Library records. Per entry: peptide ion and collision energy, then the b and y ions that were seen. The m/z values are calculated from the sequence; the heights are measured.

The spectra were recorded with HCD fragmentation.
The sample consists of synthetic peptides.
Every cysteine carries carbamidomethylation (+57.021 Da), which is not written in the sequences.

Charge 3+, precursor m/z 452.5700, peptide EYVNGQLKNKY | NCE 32
182.081 653 y1+
293.113 96 b2+
310.176 240 y2+
333.203 80 y5++
424.219 343 y3+
425.743 712 y7++
466.745 44 b8++
482.764 999 y8++
532.298 358 y9++
552.314 346 y4+
665.398 511 y5+
793.457 71 y6+
850.478 305 y7+
964.521 185 y8+

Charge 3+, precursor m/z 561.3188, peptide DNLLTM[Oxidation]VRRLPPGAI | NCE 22
132.102 217 y1+
203.139 40 y2+
230.077 534 b2+
343.161 211 b3+
456.245 43 b4+
563.332 47 y10++
613.856 999 y11++
614.845 177 b10++
670.398 988 y12++
726.940 667 y13++
740.409 69 b13++
775.927 274 b14++

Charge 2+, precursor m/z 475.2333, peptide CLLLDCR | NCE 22
175.119 13 y1+
274.122 524 b2+
335.150 234 y2+
338.676 25 y5++
387.206 278 b3+
395.218 10 y6++
450.177 230 y3+
500.290 39 b4+
563.261 488 y4+
615.317 40 b5+
676.345 999 y5+
789.429 51 y6+

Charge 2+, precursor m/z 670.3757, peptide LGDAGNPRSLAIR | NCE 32
171.113 17 b2+
175.119 217 y1+
286.140 58 b3+
288.203 12 y2+
357.177 12 b4+
359.240 18 y3+
406.759 61 y7++
414.198 8 b5+
463.780 12 y8++
472.324 8 y4+
491.259 5 b10++
492.291 20 y9++
526.778 15 b11++
527.809 999 y10++
559.356 38 y5+
585.323 44 y11++
613.834 14 y12++
781.395 14 b8+
812.510 4 y7+
868.427 9 b9+
981.511 12 b10+
1052.548 57 b11+
1165.632 86 b12+

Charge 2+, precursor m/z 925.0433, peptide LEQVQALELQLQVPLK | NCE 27
147.113 117 y1+
243.134 175 b2+
260.197 51 y2+
357.250 999 y3+
371.193 799 b3+
456.318 316 y4+
470.261 259 b4+
584.377 146 y5+
598.320 132 b5+
669.357 229 b6+
697.461 183 y6+
782.441 164 b7+
825.519 253 y7+
911.483 130 b8+
938.603 292 y8+
1024.567 143 b9+
1067.646 423 y9+
1152.626 76 b10+
1180.730 382 y10+
1251.767 394 y11+
1265.710 41 b11+
1379.826 355 y12+
1393.769 27 b12+
1478.894 132 y13+
1492.837 45 b13+

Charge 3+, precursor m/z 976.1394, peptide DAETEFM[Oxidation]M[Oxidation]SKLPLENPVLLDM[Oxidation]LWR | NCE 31
175.119 195 y1+
187.071 306 b2+
316.114 351 b3+
361.198 195 y2+
417.162 167 b4+
474.282 72 y3+
481.760 32 y7++
546.204 135 b5+
579.821 448 y9++
601.739 84 b10++
621.318 222 y4+
636.842 66 y10++
658.281 86 b11++
693.273 77 b6+
706.807 72 b12++
736.345 481 y5+
806.432 172 y13++
827.871 48 b14++
840.308 97 b7+
849.429 715 y6+
884.892 89 b15++
933.418 84 b16++
962.513 999 y7+
970.537 55 y16++
987.343 65 b8+
1044.055 45 y17++
1061.581 283 y8+
1117.573 46 y18++
1158.634 881 y9+
1191.107 45 y19++
1202.470 79 b10+
1255.628 42 y20++
1272.677 283 y10+
1306.152 52 y21++
1315.554 502 b11+
1401.719 150 y11+
1611.856 156 y13+
1654.734 61 b14+
1768.777 51 b15+

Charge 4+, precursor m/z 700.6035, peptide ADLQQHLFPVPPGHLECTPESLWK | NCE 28
147.113 31 y1+
187.071 49 b2+
300.155 21 b3+
333.192 49 y2+
347.169 10 b6++
380.205 21 y6++
403.711 30 b7++
428.214 12 b4+
430.729 6 y7++
446.276 6 y3+
477.246 96 b8++
525.772 160 b9++
533.308 19 y4+
550.936 123 y14+++
556.273 4 b5+
575.306 29 b10++
616.310 30 y16+++
623.833 4 b11++
662.351 5 y5+
665.333 13 y17+++
693.331 32 b6+
700.870 134 b13++
728.848 9 y12++
748.714 8 y19+++
777.375 77 y13++
791.400 11 y20+++
806.416 88 b7+
825.901 999 y14++
834.086 15 y21+++
860.451 13 y7+
871.781 39 y22+++
875.435 29 y15++
910.123 17 y23+++
923.961 103 y16++
953.484 168 b8+
997.496 13 y17++
1020.482 12 y8+
1149.605 29 b10+
1262.609 8 y10+
1553.742 4 y13+

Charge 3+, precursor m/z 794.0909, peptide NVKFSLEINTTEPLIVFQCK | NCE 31
147.113 76 y1+
214.119 74 b2+
307.143 104 y2+
342.214 32 b3+
435.202 72 y3+
466.266 36 b8++
489.282 21 b4+
502.784 180 y8++
523.287 39 b9++
573.811 67 b10++
576.314 28 b5+
582.270 213 y4+
681.339 250 y5+
689.398 56 b6+
793.925 339 b14++
794.423 999 y6+
818.441 169 b7+
900.001 39 b16++
907.507 69 y7+
931.525 114 b8+
1004.560 619 y8+
1045.568 67 b9+
1133.602 80 y9+
1133.611 80 y19++
1234.650 73 y10+
1376.706 55 b12+

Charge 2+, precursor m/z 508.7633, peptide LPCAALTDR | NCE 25
175.119 28 y1+
211.144 52 b2+
290.146 5 y2+
371.175 40 b3+
391.194 27 y3+
403.695 84 y7++
442.212 19 b4+
452.221 999 y8++
504.278 45 y4+
513.249 26 b5+
575.315 90 y5+
626.333 9 b6+
646.352 95 y6+
727.381 1 b7+
806.383 160 y7+
842.408 10 b8+
903.435 35 y8+